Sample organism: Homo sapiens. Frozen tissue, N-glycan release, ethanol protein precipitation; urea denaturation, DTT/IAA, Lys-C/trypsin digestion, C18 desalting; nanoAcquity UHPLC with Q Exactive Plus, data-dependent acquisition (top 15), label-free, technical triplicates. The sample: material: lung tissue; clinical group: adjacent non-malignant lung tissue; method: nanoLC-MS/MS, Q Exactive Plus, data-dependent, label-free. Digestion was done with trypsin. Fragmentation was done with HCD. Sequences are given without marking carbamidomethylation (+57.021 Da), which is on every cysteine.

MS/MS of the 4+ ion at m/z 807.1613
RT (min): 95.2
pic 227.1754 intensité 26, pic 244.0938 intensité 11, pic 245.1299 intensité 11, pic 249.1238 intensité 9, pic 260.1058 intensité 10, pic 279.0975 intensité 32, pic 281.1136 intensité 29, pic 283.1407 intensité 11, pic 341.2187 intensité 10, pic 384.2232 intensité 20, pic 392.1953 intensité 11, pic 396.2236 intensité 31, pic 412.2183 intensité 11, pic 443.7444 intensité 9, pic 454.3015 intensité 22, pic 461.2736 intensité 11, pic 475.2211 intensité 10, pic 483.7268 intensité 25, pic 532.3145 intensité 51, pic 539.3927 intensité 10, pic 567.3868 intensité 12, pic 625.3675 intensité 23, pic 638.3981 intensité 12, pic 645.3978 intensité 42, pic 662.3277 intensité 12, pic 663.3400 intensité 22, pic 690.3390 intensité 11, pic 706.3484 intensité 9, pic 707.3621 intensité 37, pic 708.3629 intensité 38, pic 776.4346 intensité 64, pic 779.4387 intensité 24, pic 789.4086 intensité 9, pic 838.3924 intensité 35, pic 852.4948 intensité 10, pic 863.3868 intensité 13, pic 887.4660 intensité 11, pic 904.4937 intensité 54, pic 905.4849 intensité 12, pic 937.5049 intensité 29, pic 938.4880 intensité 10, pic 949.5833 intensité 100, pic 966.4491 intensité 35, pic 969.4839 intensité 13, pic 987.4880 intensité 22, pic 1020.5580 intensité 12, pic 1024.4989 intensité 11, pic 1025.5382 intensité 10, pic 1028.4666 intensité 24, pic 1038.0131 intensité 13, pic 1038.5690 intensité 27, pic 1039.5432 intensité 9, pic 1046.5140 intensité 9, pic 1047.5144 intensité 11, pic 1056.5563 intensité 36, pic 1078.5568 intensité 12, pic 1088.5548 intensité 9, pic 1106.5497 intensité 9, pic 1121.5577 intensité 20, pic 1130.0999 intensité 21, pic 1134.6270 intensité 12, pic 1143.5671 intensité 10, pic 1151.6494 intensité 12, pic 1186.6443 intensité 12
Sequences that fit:
1) QLHEQAMQFGQLLTHLDTTQQMIANSLK isolated at M+1	very likely, 90%
Chemical formula: C139H226N40O44S2; Monoisotopic mass: 3223.6118 Da; Bond coverage: 11 of 27; Source protein: Dynactin subunit 2 (DCTN2, Q13561); Species: Homo sapiens; Observed mass: 3224.616 Da (M+1 peak); Order not fixed by the main ion series: Q1-M7, G10-L12, L13-L16, D17-T18, T19-Q20, N25-K28
Marked peaks: y8-H2O++ at 443.7444; y4 at 461.2736; b8-NH3++ at 475.2211; b8++ at 483.7268; y5 at 532.3145; y6 at 645.3978; b12++ at 706.3484; y7 at 776.4346; b7 at 838.3924; y8-NH3 at 887.4660; y8 at 904.4937; b16++ at 938.4880; b8 at 966.4491; b17-NH3++ at 987.4880; b18-NH3++ at 1038.0131; b18++ at 1046.5140; y19++ at 1056.5563; y20++ at 1130.0999